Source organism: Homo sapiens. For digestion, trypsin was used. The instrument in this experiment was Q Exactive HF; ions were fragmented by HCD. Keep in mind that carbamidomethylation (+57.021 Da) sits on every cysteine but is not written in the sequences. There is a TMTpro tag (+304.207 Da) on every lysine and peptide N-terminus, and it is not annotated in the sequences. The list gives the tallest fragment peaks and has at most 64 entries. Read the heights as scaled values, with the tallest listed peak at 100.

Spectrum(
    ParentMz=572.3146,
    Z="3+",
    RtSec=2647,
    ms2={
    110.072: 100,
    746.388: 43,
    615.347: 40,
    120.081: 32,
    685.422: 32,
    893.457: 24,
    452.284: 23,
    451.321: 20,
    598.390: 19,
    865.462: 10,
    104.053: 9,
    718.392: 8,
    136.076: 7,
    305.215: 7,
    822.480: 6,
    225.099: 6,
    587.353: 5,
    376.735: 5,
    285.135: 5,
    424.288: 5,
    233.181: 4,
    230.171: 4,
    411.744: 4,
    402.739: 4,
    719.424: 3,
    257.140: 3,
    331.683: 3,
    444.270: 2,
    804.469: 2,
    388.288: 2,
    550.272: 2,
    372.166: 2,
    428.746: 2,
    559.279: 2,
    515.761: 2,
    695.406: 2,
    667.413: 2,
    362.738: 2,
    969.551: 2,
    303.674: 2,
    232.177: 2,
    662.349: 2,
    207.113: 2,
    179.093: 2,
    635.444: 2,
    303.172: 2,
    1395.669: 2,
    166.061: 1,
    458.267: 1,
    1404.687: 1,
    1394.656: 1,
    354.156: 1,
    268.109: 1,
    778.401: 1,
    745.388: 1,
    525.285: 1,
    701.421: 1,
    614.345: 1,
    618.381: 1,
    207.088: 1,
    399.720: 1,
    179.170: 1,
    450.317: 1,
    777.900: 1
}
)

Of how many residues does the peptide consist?
Peptide length = 8 residues.

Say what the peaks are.
451.321: y1+; 598.390: y2+; 685.422: y3+; 822.480: y4+; 411.744: y4++; 969.551: y5+; 452.284: b1+; 615.347: b2+; 746.388: b3+; 893.457: b4+; 515.761: b5++; 559.279: b6++; 667.413: y3-H2O+; 804.469: y4-H2O+; 402.739: y4-H2O++; 550.272: b6-H2O++; 424.288: a1+; 587.353: a2+; 718.392: a3+; 865.462: a4+; 207.088: HS-H2O internal; 225.099: HS internal; 257.140: FH-CO internal; 285.135: FH internal; 354.156: FHS-H2O internal; 372.166: FHS internal; 104.053: imm(M); 110.072: imm(H); 120.081: imm(F); 136.076: imm(Y); 305.215: whole tag

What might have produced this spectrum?
FYMFHSFK (prob. 0.99)

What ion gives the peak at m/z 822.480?
The signal at m/z 822.480 corresponds to y4+, namely the last 4 residues (HSFK), charge 1+.

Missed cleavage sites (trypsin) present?
There are none.

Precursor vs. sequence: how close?
m/z calculated: 572.3139. Resulting error: +1.3 ppm.